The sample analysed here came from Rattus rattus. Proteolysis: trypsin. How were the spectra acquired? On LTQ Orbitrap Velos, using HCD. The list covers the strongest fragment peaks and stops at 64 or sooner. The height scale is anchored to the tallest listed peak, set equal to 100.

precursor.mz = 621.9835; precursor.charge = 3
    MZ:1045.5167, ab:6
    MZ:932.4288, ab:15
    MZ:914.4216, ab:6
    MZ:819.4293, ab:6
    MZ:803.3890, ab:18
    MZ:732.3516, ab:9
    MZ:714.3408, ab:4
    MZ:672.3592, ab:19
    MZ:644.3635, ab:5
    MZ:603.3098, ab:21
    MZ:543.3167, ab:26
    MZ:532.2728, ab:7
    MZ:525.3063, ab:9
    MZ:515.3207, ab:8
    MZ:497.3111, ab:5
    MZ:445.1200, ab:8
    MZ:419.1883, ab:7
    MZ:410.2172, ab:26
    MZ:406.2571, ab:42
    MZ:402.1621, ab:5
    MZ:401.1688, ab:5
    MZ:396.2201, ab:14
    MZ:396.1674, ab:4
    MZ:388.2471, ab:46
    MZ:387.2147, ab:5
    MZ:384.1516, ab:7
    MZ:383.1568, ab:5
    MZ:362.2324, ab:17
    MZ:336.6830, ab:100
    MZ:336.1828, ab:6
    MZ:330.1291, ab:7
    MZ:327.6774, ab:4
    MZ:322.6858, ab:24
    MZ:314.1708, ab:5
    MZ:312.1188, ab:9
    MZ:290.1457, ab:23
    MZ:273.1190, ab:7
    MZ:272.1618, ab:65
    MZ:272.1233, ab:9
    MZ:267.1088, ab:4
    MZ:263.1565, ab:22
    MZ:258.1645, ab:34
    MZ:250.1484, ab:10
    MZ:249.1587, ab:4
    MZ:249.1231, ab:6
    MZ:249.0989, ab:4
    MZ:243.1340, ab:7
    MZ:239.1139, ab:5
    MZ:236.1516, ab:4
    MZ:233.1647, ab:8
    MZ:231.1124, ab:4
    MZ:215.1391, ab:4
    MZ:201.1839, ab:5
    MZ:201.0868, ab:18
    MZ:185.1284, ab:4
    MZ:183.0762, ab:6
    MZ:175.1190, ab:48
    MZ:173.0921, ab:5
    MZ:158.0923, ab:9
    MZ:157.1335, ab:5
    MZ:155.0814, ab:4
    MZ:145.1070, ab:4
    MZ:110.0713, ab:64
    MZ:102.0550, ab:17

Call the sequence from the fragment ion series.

Given a precursor m/z of 621.9835 and a charge of 3+, the neutral mass equals 1862.929 Da.

Here is the y series, read from the C-terminus and starting from water plus a proton (19.018):
y1 175.1190: +156.1012 = R
y2 290.1457: +115.0267 = D
y3 419.1883: +129.0426 = E
y4 532.2728: +113.0845 = L/I
y5 603.3098: +71.0370 = A
y6 732.3516: +129.0418 = E
y7 803.3890: +71.0374 = A
y8 932.4288: +129.0398 = E
y9 1045.5167: +113.0879 = L/I
How far from the last y ion to MH+? 818.42 = an unassigned stretch

The b ions, taken from the N-terminus, build up from a proton (1.007):
b1 406.2571: +405.2498 = T with the terminal +304.21
b2 543.3167: +137.0596 = H
b3 672.3592: +129.0425 = E
b4 819.4293: +147.0701 = F

The peptide [+304.2054]-THEFIEAEAIEDR is the match, with a theoretical mass of 1862.932 Da. The masses do not tell L from I, so that choice is not read from the ladders.

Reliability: 99%
Ion assignments: 102.0550 is imm. E, 110.0713 is imm. H, 157.1335 is internal AI-CO, 158.0923 is y(1)-NH3, 173.0921 is internal EA-CO, 175.1190 is y(1), 183.0762 is internal EA-H2O, 185.1284 is internal AI, 201.0868 is internal EA, 215.1391 is internal IE-CO, 239.1139 is internal HE-CO, 243.1340 is internal IE, 249.0989 is internal HE-H2O, 263.1565 is b(2)-H2O^2, 267.1088 is internal HE, 272.1233 is internal AEA, 272.1618 is b(2)^2, 273.1190 is y(2)-NH3, 290.1457 is y(2), 312.1188 is internal EAE-H2O, 314.1708 is internal IEA, 327.6774 is b(3)-H2O^2, 330.1291 is internal EAE, 336.6830 is b(3)^2, 401.1688 is internal EAEA, 402.1621 is y(3)-NH3, 406.2571 is b(1), 410.2172 is b(4)^2, 419.1883 is y(3), 515.3207 is a(2), 525.3063 is b(2)-H2O, 532.2728 is y(4), 543.3167 is b(2), 603.3098 is y(5), 644.3635 is a(3), 672.3592 is b(3), 714.3408 is y(6)-H2O, 732.3516 is y(6), 803.3890 is y(7), 819.4293 is b(4), 914.4216 is y(8)-H2O, 932.4288 is y(8), 1045.5167 is y(9)